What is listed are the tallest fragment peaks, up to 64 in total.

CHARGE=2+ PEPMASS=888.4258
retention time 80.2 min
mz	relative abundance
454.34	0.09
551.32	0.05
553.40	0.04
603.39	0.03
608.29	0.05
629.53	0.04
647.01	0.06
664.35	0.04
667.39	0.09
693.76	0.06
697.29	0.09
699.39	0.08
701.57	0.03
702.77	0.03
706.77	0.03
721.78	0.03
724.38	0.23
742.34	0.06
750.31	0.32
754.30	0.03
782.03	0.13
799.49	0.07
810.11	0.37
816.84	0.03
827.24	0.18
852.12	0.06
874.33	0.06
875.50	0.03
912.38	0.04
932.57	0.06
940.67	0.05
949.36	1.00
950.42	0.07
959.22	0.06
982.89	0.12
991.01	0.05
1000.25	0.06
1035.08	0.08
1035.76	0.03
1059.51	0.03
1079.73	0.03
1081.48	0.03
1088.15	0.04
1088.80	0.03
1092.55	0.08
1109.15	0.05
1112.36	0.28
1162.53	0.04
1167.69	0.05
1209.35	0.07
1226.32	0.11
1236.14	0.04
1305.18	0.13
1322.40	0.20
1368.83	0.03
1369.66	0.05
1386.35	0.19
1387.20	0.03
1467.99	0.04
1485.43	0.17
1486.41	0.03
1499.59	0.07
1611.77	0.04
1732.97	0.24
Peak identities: y4 = 454.34; y6 = 667.39; y7 = 724.38; y10 = 949.36; y11 = 1112.36; y12 = 1226.32; y13 = 1386.35; y13^2+ = 693.76; y14 = 1499.59; y14^2+ = 750.31; b5 = 664.35; b6 = 827.24; b12 = 1322.40; b13 = 1485.43; y9-H2O = 874.33; y12-NH3 = 1209.35; b6-NH3 = 810.11; b10-NH3 = 1092.55; b15-H2O = 1611.77; a10 = 1081.48; y9-H2O iso1 = 875.50; y10 iso1 = 950.42; y13 iso1 = 1387.20; b13 iso1 = 1486.41
Top candidate: LYIC[Carbamidomethyl]NYGPAGNVYGSK - near certain
Calculated monoisotopic mass: 1774.8349 Da | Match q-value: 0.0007 | Precursor neutral mass: 1774.837 Da | Residues the ladder does not order: L1-Y2, G7-A9, N11-V12, G14-K16

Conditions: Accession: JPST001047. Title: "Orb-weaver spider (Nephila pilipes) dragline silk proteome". Organism: Nephila pilipes. The sample: material: dragline silk. Digestion: trypsin. What were the spectra measured on? LTQ Orbitrap. Expect fragment mass errors of up to 0.5 m/z.